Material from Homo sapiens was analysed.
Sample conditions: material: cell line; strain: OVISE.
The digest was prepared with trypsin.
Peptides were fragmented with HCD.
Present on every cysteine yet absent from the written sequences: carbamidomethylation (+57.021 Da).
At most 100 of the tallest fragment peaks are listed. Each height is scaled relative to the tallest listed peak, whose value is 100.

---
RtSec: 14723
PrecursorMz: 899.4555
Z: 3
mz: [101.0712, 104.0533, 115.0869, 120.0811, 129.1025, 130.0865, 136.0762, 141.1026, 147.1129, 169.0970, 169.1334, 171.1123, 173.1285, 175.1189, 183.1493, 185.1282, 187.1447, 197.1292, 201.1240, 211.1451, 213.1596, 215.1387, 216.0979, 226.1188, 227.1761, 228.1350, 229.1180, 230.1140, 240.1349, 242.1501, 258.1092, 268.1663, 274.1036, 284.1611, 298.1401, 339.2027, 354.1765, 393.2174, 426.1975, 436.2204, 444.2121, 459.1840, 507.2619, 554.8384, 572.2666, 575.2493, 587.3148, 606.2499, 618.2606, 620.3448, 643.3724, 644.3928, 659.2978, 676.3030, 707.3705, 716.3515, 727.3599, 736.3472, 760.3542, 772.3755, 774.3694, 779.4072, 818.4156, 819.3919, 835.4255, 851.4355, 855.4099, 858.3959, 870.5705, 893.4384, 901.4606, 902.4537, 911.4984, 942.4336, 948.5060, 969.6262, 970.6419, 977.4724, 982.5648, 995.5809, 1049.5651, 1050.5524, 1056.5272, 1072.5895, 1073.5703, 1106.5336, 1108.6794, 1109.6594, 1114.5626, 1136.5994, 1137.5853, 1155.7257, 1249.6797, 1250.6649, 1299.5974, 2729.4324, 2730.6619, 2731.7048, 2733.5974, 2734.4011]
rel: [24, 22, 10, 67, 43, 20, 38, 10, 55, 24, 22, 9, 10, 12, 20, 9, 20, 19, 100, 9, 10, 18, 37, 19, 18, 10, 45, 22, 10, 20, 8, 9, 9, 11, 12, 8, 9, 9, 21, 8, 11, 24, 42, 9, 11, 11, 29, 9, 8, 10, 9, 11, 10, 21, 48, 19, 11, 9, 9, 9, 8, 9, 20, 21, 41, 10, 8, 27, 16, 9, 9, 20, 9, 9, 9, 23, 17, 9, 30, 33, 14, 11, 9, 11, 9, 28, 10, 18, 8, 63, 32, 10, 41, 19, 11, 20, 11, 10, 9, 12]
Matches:
* DLSQMTSITQNDIISTLQSLNM[Oxidation]VK, 0.99
Modified residues: oxidation on M22
Formula: C112H194N30O42S2
Error: +1.4 ppm
Share of listed intensity explained: 42%
Backbone bonds with an ion: 15 of 23
Taxon: Homo sapiens
Measured neutral mass: 2695.345 Da
Marked peaks: 147.11: y1, 393.22: y3, 507.26: y4, 620.34: y5, 707.37: y6, 835.43: y7, 948.51: y8, 1049.57: y9, 1136.60: y10, 1249.68: y11, 229.12: b2, 444.21: b4, 575.25: b5, 676.30: b6, 977.47: b9, 129.10: y1-18, 130.09: y1-17, 818.42: y7-17, 851.44: y15-18(2+), 902.45: y16-17(2+), 298.14: b3-18, 426.20: b4-18, 858.40: b8-18, 201.12: a2, 893.44: p-18(3+), 459.18: internal-TQND, 101.07: imm. Q, 104.05: imm. M